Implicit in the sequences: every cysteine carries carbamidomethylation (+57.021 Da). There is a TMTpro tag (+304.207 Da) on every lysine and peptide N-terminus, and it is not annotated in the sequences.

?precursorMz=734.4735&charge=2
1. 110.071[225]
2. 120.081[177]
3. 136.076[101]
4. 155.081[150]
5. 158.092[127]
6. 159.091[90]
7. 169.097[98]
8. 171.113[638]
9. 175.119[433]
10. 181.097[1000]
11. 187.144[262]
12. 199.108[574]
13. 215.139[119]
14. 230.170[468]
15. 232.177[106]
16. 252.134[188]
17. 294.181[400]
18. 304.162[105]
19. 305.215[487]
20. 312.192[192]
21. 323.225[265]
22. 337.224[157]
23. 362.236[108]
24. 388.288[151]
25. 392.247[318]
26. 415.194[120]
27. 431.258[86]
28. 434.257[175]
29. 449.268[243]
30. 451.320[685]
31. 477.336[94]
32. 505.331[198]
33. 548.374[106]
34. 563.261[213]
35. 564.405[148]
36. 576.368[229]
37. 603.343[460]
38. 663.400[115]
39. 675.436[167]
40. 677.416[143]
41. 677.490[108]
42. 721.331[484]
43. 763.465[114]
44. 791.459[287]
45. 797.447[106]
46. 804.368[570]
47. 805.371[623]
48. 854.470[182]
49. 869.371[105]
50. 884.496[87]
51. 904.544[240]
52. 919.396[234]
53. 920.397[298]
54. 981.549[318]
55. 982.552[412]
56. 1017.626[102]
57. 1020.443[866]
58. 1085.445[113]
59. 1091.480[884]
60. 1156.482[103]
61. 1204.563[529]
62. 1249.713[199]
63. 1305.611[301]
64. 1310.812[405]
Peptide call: SLASQLIK, probability 90%
Modified residues: only the fixed ones
Molecular formula: C54[13C]14H120N12[15N]4O18
Calculated monoisotopic mass: 1466.9318 Da
Backbone bonds with an ion: 7 of 7
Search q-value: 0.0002
Protein: HEAT repeat-containing protein 1 (Heatr1, G3X9B1)
Residues: 281-288
Measured neutral mass: 1466.932 Da
Order not fixed by the main ion series: none
What each peak is:
451.320 → y_1
305.215 → intact tag
392.247 → b_1
791.459 → b_5
904.544 → b_6
576.368 → b_3
505.331 → b_2
564.405 → y_2
663.400 → b_4
763.465 → a_5
677.490 → y_3
548.374 → a_3
1017.626 → b_7
477.336 → a_2
Probable second peptide in the scan: GSPGPPGPPGIPGTVGLQGPR (3+), giving y_1 175.119, b_2 449.268, b_4 603.343, b_6 797.447, b_7 854.470, y_9 884.496, y_10 981.549

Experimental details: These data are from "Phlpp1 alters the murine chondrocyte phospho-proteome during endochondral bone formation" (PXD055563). Biological source: Mus musculus. Conditions of this sample: material: chondrocytes; extract: total protein (unenriched); fraction: 05. The sample was digested using trypsin. Measured on Orbitrap Fusion Lumos.